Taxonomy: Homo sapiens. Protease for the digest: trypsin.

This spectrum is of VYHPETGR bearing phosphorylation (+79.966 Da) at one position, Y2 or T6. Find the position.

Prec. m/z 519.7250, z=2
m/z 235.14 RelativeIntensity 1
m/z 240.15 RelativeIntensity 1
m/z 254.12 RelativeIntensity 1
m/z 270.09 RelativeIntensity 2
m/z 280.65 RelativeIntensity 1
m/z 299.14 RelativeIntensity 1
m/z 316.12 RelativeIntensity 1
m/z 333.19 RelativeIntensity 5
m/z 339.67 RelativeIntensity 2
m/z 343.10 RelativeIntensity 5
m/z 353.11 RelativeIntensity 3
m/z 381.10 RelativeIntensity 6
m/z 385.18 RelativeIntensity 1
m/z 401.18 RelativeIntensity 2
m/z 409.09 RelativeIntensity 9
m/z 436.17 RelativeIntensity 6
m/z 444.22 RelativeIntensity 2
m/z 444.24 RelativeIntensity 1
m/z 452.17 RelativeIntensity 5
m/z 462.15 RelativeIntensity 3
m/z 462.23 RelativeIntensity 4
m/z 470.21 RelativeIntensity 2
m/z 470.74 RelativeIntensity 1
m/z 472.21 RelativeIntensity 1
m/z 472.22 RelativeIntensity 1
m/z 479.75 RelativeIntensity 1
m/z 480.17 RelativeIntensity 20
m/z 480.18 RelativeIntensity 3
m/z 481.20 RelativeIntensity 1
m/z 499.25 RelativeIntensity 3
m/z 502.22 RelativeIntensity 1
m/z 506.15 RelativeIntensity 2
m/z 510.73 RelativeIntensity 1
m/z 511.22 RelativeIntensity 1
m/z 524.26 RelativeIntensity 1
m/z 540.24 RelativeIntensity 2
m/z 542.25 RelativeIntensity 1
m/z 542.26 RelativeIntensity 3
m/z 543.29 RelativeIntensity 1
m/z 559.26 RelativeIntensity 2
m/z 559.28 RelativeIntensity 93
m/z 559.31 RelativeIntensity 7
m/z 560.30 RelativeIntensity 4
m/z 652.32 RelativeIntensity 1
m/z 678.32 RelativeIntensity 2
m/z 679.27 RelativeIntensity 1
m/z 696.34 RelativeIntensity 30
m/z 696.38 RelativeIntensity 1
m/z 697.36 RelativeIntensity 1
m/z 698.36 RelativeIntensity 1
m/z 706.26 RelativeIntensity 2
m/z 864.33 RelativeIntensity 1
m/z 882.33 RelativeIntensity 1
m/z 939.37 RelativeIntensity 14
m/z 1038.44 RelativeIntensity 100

The modification is assigned to Y2: VY[Phospho]HPETGR. Putting the modification on Y2 matches b3 at 480.17, y5 at 559.28 and y6 at 696.34; putting it on T6 does not.

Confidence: almost certain
Fragment assignments:
- y3 +TGR, 333.19
- y4 +E, 462.23
- y5 +P, 559.28
- y6 +H, 696.34
- y7 +Y[Phospho], 939.37
- b2 +VY[Phospho], 343.10
- b3 +H, 480.17
- b5 +PE, 706.26
- b7 +TG, 864.33
- y4-H2O, 444.22
- y5-NH3, 542.25
- y6-H2O++, 339.67
- b3-H2O, 462.15
- a3, 452.17
- parent-H3PO4++, 470.74
- parent, 1038.44
- int. Y[Phospho]H, 381.10